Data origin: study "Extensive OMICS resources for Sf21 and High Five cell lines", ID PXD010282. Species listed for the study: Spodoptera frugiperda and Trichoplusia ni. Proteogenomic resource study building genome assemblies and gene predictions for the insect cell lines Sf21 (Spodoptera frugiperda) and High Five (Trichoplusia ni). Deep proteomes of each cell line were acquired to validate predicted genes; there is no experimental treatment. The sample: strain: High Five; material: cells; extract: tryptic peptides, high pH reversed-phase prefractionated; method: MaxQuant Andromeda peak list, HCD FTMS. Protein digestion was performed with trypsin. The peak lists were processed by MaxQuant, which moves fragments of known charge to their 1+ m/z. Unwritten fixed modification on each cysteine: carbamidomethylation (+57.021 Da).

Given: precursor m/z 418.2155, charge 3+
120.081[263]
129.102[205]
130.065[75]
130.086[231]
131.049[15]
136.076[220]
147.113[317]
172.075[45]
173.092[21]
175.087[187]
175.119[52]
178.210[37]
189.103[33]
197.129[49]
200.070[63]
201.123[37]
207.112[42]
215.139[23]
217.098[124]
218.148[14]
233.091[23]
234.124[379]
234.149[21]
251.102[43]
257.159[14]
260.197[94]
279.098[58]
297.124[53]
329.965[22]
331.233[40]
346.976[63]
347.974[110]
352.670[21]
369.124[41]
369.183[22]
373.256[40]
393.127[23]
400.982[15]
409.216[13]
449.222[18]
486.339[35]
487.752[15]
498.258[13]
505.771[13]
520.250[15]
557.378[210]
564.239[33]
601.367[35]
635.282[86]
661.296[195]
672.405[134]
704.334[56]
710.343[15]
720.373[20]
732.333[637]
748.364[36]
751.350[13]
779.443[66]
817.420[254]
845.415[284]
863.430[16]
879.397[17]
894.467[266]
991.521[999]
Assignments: imm F at 120.081; y1-H2O at 129.102; y1-NH3 at 130.086; imm Y at 136.076; y1 at 147.113; a2 at 234.124; y2 at 260.197; y3 at 331.233; y8-NH3++ at 487.752; RYEA internal at 520.250; DRYE internal at 564.239; PDRYE internal at 661.296; PDRYEA internal at 732.333; y6 at 779.443; y7 at 894.467; y8 at 991.521
Best candidate: NFPDRYEAIK - high, 99%
Modifications: none
Molecular formula: C57H85N15O17
Theoretical neutral mass: 1251.6248 Da
Backbone bonds with an ion: 6 of 9
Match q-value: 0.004
Protein match: Piwi-like protein Siwi (LOC113497222, A0A7E5VWI4)
Protein positions: 606-615
Species: Trichoplusia ni
Order not shown by the fragments: N1-F2, R5-E7